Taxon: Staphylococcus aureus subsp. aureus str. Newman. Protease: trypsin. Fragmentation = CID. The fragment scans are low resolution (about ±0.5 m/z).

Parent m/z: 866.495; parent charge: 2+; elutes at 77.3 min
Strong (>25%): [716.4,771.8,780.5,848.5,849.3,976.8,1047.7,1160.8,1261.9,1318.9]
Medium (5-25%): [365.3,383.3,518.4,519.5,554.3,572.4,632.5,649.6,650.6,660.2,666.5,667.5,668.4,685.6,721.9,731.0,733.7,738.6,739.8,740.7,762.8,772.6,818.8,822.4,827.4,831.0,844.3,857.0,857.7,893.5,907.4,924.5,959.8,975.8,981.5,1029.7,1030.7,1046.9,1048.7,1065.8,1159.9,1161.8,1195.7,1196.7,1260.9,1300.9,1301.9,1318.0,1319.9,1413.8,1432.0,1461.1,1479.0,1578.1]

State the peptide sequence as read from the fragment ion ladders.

Precursor at m/z 866.495 and 2+, hence neutral mass 1730.975 Da.

Stepping through the y ions from the C-terminus, beginning from water plus a proton (19.018):
y? 383.3: +364.3 = a gap of unknown composition
y? 519.5: +136.2 = a gap of unknown composition
y? 632.5: +113.0 = L/I
y? 733.7: +101.2 = T
y? 976.8: +243.1 = possibly D + K/Q, or E + N, or G + W, or R + S
y? 1047.7: +70.9 = A
y? 1160.8: +113.1 = L/I
y? 1261.9: +101.1 = T
y? 1318.9: +57.0 = G
y? 1432.0: +113.1 = L/I
From the last y ion to the whole peptide (MH+): 300.0 = possibly H + Y, or N + W

b fragments, read from the N-terminus, starting with one proton (1.007):
b? 572.4: +571.4 = a gap of unknown composition
b? 685.6: +113.2 = L/I
b? 1479.0: +793.4 = a gap of unknown composition
b? 1578.1: +99.1 = V
Gap between the last b ion and the whole peptide (MH+, less water): 135.9 = a gap of unknown composition

The complement of y 383.3 lies 129.3 from b 1479.0: E

Result: {300.0}LGTLA{243.1}TL{136.2}EV{135.9}, incomplete where a mass is shown. Each L may be isoleucine.

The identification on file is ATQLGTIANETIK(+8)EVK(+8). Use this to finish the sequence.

300.0 Da is ATQ, whose residues add up to 300.143.
243.1 Da is NE, whose residues add up to 243.086.
136.2 Da is K(+8), whose residues add up to 136.109.
135.9 Da is K(+8), whose residues add up to 136.109.
The whole peptide comes to 1730.975 Da, against 1730.975 measured.

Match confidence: confident
Ion assignments: 365.3 y3-H2O, 383.3 y3, 519.5 y4, 554.3 b6-H2O, 572.4 b6, 632.5 y5, 660.2 y12(2+), 667.5 b7-H2O, 685.6 b7, 733.7 y6, 738.6 b8-H2O, 771.8 y14-H2O(2+), 780.5 y14(2+) or b15-H2O(2+), 831.0 y15(2+), 857.7 parent-H2O(2+), 959.8 y8-NH3, 976.8 y8, 1029.7 y9-H2O, 1030.7 y9-NH3, 1047.7 y9, 1048.7 y9 M+1, 1160.8 y10, 1161.8 y10 M+1, 1195.7 b12-H2O, 1261.9 y11, 1300.9 y12-H2O, 1318.9 y12, 1319.9 y12 M+1, 1432.0 y13, 1479.0 b14, 1578.1 b15